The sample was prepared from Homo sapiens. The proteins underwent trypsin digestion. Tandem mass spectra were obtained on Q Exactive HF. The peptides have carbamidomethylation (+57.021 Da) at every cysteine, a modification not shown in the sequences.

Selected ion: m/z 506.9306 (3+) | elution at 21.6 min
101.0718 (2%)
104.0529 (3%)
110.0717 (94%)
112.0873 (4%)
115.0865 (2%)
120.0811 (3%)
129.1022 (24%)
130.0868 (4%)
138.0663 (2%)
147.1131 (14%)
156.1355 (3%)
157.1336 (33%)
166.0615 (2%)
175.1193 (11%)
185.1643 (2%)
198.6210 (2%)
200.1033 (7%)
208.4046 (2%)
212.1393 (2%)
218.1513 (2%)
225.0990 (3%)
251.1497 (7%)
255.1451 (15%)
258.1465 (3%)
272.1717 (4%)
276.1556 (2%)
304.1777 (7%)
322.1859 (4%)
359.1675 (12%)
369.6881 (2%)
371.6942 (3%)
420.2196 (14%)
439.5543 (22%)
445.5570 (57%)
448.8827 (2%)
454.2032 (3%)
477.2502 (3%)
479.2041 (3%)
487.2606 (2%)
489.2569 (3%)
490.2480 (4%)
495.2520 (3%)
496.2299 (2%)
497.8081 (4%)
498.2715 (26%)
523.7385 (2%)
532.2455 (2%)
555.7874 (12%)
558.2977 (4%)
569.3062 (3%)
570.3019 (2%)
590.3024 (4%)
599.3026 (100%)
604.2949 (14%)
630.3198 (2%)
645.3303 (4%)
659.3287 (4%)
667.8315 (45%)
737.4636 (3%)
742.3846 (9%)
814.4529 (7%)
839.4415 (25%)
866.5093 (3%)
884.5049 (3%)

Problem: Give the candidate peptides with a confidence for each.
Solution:
- ALHSDRPPSASQPR (99%)

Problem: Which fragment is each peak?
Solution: 101.0718 imm Q, 110.0717 imm H, 112.0873 imm R-17, 157.1336 a2, 175.1193 y1, 225.0990 HS internal, 251.1497 LH internal, 255.1451 y2-17, 272.1717 y2, 304.1777 b3-18, 322.1859 b3, 359.1675 SDR internal, 371.6942 y7^2+, 420.2196 y8^2+, 445.5570 y12^3+, 487.2606 y4, 498.2715 y9^2+, 555.7874 y10^2+, 558.2977 y5, 590.3024 y11-18^2+, 599.3026 y11^2+, 645.3303 y6, 667.8315 y12^2+, 742.3846 y7, 839.4415 y8